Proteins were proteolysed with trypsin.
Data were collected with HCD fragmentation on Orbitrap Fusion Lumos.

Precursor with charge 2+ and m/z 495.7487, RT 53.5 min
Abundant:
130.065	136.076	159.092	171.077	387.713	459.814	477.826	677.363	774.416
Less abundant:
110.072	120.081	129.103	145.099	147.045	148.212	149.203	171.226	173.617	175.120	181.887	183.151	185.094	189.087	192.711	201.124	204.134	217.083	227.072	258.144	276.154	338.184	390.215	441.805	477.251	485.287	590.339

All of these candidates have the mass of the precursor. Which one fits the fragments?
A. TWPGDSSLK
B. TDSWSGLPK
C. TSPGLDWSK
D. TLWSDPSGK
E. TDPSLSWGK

Selected: E, TDPSLSWGK. Looking at matched b and y ions, we get 0 for A, 3 for B, 1 for C, 1 for D and 8 for E.

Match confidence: 0.99
Assigned peaks: 129.103: y1-H2O | 159.092: immonium W | 189.087: a2 | 204.134: y2 | 217.083: b2 | 387.713: y7^2 | 390.215: y3 | 477.251: y4 | 590.339: y5 | 677.363: y6 | 774.416: y7